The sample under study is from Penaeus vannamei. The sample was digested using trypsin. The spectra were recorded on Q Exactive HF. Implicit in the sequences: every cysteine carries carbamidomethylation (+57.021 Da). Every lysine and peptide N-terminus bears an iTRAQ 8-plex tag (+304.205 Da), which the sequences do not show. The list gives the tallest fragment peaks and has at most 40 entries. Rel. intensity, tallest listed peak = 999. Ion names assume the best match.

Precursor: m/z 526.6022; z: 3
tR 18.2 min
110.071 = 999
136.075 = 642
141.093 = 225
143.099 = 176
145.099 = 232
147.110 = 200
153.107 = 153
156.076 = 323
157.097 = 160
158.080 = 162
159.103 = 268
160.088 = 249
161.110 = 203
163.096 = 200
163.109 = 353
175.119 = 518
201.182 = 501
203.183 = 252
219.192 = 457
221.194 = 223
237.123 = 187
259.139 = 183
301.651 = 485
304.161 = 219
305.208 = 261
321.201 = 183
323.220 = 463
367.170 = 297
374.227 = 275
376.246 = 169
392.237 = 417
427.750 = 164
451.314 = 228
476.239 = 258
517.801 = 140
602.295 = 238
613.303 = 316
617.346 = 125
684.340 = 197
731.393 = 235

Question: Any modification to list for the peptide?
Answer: No, there is none to report.

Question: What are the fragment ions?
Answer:
m/z 175.119: y1 +R
m/z 304.161: y2 +E
m/z 476.239: y4 +TA
m/z 613.303: y5 +H
m/z 684.340: y6 +A
m/z 392.237: b1 +S
m/z 617.346: b4 +PAG
m/z 731.393: b5 +N
m/z 602.295: b9^2
m/z 110.071: imm. H
m/z 136.075: imm. Y

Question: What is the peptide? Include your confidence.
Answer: SPAGNYAHTAER
Match confidence: 0.99
Could also be: -

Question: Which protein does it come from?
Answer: Alkaline phosphatase (A0A0M4FBH5), residues 210 to 221.